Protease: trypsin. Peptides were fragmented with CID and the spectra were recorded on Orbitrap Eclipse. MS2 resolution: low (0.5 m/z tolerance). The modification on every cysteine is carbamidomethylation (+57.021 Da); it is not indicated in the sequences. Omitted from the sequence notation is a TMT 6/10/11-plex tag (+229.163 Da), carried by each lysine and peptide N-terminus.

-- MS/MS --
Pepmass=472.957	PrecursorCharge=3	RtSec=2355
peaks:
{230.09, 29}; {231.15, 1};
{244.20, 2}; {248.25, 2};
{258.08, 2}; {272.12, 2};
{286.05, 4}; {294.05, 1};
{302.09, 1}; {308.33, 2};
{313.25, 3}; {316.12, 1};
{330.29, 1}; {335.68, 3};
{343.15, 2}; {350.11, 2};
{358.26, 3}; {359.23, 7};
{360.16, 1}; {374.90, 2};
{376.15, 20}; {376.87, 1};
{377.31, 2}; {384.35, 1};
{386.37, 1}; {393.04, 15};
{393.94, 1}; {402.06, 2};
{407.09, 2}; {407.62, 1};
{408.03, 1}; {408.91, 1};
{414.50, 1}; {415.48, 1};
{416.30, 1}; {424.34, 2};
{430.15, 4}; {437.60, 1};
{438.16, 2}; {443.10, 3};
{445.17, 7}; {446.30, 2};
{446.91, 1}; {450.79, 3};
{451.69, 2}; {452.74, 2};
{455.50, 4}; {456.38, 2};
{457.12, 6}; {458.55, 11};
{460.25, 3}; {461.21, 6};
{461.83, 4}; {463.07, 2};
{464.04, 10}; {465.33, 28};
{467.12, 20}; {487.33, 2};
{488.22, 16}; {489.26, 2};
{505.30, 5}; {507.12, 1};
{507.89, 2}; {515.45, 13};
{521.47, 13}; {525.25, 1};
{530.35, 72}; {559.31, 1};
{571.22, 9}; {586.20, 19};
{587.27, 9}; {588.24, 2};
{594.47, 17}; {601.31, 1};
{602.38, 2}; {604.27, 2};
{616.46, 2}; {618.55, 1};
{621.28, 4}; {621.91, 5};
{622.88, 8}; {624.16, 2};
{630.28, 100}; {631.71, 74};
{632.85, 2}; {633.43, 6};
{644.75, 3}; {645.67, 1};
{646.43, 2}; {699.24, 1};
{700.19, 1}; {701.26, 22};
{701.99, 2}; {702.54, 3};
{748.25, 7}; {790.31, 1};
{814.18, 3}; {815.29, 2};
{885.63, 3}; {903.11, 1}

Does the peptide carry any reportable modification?
No, none.

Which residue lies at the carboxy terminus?
K = lysine.

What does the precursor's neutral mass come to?
A neutral mass of 1415.849 Da follows from (m/z − 1.00728) × 3.

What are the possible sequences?
EEVNIARK
How sure: very high, 98%

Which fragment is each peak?
376.15 y1, 465.33 y6++, 488.22 b2, 701.26 b4, 885.63 b6, 521.47 b7++, 358.26 y1-H2O, 515.45 y2-NH3, 586.20 y3-NH3, 460.25 a2, 467.12 precursor-H2O+++, 489.26 b2 13C

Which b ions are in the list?
b2, b4, b6 and b7.